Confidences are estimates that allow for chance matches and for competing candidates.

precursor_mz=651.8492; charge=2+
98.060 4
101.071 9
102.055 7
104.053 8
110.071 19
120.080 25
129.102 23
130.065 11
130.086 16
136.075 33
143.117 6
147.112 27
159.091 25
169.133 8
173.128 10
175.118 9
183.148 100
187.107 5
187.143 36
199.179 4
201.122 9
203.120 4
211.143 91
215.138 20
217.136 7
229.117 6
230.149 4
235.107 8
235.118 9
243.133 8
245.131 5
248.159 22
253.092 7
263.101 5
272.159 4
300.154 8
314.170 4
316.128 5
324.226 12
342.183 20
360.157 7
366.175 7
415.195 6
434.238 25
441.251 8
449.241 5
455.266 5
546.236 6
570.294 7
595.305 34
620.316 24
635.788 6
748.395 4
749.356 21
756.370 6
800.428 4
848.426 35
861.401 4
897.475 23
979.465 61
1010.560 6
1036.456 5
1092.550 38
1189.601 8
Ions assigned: 102.055 = immonium E, 104.053 = immonium M, 129.102 = y1-H2O, 130.086 = y1-NH3, 147.112 = y1, 159.091 = immonium W, 183.148 = a2, 201.122 = VE-CO internal, 211.143 = b2, 217.136 = LM-CO internal, 229.117 = VE internal, 230.149 = y2-H2O, 245.131 = LM internal, 248.159 = y2, 316.128 = EW internal, 324.226 = b3, 342.183 = PLM internal, 360.157 = MVE internal, 366.175 = y5-H2O^2, 415.195 = VEW internal, 434.238 = y3, 441.251 = PLMV internal, 455.266 = b4, 546.236 = MVEW internal, 570.294 = PLMVE internal, 595.305 = y9^2, 620.316 = y4, 749.356 = y5, 756.370 = PLMVEW internal, 848.426 = y6, 979.465 = y7, 1092.550 = y8, 1189.601 = y9
First choice: LPLMVEWWTK
Match confidence: 99%
Elemental formula: C64H95N13O14S; Precursor mass error: -0.3 ppm; Intensity explained: 69%; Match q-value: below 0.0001; Source protein: 5'-nucleotidase (NT5C3B, A0A671Y0J9); Residues: 121-130; Protein's organism: Sparus aurata; Neutral mass: 1301.684 Da; Residues whose order the peaks leave open: none

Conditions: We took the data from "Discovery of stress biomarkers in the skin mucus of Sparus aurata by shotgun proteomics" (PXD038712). Origin (species): Sparus aurata. Recorded for this sample: material: skin mucus; treatment: hypoxia. Proteins were cut into peptides with trypsin. The instrument was Q Exactive.